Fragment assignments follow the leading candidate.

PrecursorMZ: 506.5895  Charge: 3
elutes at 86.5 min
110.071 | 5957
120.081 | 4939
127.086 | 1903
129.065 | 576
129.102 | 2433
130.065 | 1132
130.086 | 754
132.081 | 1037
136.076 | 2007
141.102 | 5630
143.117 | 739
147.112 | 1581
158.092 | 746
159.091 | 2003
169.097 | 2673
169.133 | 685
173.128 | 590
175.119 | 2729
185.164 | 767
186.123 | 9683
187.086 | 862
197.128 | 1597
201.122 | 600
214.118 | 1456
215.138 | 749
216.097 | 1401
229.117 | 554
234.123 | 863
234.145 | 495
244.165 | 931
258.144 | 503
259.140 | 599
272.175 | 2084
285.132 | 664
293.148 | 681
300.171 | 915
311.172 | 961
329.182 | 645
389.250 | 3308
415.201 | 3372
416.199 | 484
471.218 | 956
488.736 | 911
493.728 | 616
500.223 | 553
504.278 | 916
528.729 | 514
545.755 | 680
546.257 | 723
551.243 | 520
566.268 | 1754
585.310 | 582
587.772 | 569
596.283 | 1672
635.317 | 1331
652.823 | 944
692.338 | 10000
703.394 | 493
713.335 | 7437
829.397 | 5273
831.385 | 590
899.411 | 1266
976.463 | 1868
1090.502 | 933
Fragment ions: y1 +R = 175.119 | y3 +LT = 389.250 | y4 +D = 504.278 | y5 +M = 635.317 | y6 +G = 692.338 | y7 +H = 829.397 | y7(2+) = 415.201 | y8 +F = 976.463 | y8(2+) = 488.736 | y9 +N = 1090.502 | y9(2+) = 545.755 | y10(2+) +T = 596.283 | y11(2+) +L = 652.823 | b2 +NV = 214.118 | y1-17 = 158.092 | y2-17 = 259.140 | y10-17(2+) = 587.772 | a2 = 186.123 | internal LT-18 = 197.128 | internal DL-28 = 201.122 | internal LT = 215.138 | internal TN = 216.097 | internal DL = 229.117 | internal FH = 285.132 | internal LTN-18 = 311.172 | internal LTN = 329.182 | internal TNFH = 500.223 | immonium H = 110.071 | immonium F = 120.081 | y9(2+) 13C = 546.257
Putative IDs:
1) NVLTNFHGMDLTR | 0.99
Mods: none
Elemental formula: C65H104N20O20S
Monoisotopic mass: 1516.7456 Da
Mass error: +0.7 ppm
Matched intensity: 59%
Bonds covered: 10 of 12
Precursor neutral mass: 1516.747 Da
Residues whose order the peaks leave open: N1-V2, L11-T12

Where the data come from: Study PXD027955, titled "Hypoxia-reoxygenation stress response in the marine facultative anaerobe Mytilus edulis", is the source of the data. Source species: Mytilus edulis. Sample conditions: material: digestive gland mitochondria; extract: phosphoprotein enrichment; treatment: hypoxia-reoxygenation (10 min anoxia, 15 min reoxygenation). For digestion, trypsin was used. Acquisition instrument: Q Exactive.